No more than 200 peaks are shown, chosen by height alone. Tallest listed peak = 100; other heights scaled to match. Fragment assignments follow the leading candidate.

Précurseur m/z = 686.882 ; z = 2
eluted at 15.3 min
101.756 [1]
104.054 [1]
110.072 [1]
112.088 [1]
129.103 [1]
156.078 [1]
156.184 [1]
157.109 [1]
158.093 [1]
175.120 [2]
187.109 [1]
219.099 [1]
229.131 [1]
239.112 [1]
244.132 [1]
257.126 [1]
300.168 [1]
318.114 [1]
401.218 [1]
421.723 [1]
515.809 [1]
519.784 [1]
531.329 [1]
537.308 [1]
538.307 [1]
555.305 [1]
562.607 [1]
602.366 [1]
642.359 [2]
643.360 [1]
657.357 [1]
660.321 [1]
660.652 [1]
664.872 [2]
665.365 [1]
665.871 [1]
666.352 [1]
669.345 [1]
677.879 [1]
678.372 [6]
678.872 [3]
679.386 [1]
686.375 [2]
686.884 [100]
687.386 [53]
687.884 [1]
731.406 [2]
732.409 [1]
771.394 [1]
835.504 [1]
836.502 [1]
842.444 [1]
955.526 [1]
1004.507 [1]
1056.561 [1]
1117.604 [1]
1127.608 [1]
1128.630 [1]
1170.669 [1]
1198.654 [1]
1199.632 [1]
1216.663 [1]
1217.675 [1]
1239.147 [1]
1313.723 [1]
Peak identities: 112.09 R-NH3 immonium, 157.11 y1-H2O, 158.09 y1-NH3, 175.12 y1, 229.13 y2-NH3, 244.13 internal-TAA, 300.17 y3-NH3, 401.22 y4-NH3, 421.72 b8 2+, 519.78 b10-H2O 2+, 531.33 y5, 555.31 b11-H2O 2+, 602.37 y6, 642.36 b6, 643.36 b6 isotope, 677.88 precursor-H2O 2+, 678.37 precursor-NH3 2+, 678.87 precursor-NH3 2+ isotope, 686.88 precursor 2+, 687.39 precursor 2+ isotope, 687.88 precursor 2+ 2nd isotope, 731.41 y7, 732.41 y7 isotope, 771.39 b7, 842.44 b8, 955.53 b9, 1004.51 y10, 1056.56 b10, 1117.60 y11, 1127.61 b11, 1198.65 b12, 1199.63 y12-NH3, 1216.66 y12, 1217.68 y12 isotope
Likeliest peptide: RVITGDEALTAAR, probability 99%
Chemical formula: C57H101N19O20 | Calculated monoisotopic mass: 1371.7470 Da | Intensity explained: 92% | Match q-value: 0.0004 | From protein: Arginine--tRNA ligase (argS, A0A1M6KBN1)

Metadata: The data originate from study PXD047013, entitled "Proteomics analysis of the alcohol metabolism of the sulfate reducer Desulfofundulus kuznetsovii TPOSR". This one is from Desulfofundulus sp. TPOSR. Experimental condition: strain: TPOSR (DSM 110707); genome: GCF_011393055.1; material: cells; treatment: methanol (20 mM) as electron donor; time: mid-exponential phase. The sample was digested using trypsin. The mass spectrometer used was Orbitrap Exploris 480, with HCD as the fragmentation method.